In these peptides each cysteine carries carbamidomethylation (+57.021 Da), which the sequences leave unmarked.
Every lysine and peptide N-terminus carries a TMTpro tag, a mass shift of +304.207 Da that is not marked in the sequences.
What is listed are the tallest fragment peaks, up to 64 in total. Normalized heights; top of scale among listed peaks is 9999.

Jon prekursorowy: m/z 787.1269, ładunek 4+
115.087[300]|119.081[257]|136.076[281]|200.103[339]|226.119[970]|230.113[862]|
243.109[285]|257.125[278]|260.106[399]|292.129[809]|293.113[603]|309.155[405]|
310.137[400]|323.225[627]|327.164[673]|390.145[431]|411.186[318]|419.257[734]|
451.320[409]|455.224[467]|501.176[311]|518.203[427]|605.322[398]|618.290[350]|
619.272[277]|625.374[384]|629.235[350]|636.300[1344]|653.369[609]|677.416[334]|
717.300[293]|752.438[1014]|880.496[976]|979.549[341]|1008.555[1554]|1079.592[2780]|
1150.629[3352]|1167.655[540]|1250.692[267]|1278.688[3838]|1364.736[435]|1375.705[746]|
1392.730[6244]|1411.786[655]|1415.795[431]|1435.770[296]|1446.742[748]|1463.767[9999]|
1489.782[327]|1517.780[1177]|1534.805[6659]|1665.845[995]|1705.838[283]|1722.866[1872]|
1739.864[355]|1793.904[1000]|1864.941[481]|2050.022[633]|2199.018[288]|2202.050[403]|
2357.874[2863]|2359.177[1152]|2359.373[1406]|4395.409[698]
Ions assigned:
- 136.076: immonium Y
- 200.103: internal QA
- 226.119: internal QP
- 230.113: internal QT
- 243.109: internal QN
- 257.125: internal QQ
- 260.106: internal AMG
- 292.129: y2-H2O
- 293.113: y2-NH3
- 309.155: internal PQT-H2O
- 310.137: y2
- 327.164: internal PQT
- 390.145: internal M[+15.9949]NQ
- 411.186: y3
- 419.257: b1
- 455.224: internal QPQT
- 618.290: y5-H2O
- 619.272: y5-NH3
- 625.374: a3
- 636.300: y5
- 653.369: b3
- 752.438: b4
- 880.496: b5
- 1008.555: b6
- 1079.592: b7
- 1150.629: b8
- 1250.692: a9
- 1278.688: b9
- 1364.736: a10
- 1375.705: b10-NH3
- 1392.730: b10
- 1435.770: a11
- 1446.742: b11-NH3
- 1463.767: b11
- 1517.780: b12-NH3
- 1534.805: b12
- 1665.845: b13
- 1705.838: b14-NH3
- 1722.866: b14
- 1793.904: b15
- 1864.941: b16
- 2050.022: b18
Likeliest peptide: NPHVQQAAQNAAMGAAQGAM[+15.9949]NQPQTQY
How sure: near certain, 99%
Modified residues: oxidation on M20; Chemical formula: C124[13C]7H206N40[15N]2O44S2; Intensity explained: 81%; Protein: Secretory carrier-associated membrane protein 5 (Scamp5, Q9JKE3); Precursor neutral mass: 3144.478 Da; Peptide ends: one end was not made by the enzyme; Residues whose order the peaks leave open: P2-H3, Q17-G18, A19-Q22, P23-Q24, Q26-Y27

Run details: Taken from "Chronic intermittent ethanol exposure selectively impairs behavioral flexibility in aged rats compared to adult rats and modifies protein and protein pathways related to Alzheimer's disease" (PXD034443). Material from Rattus norvegicus was analysed. Sample conditions: material: hippocampus; time: aged (70 weeks old at start); tmt mix: ethanol gavage and water gavage rats; fraction: 21. Proteins were digested with trypsin. Instrument of acquisition: Q Exactive HF.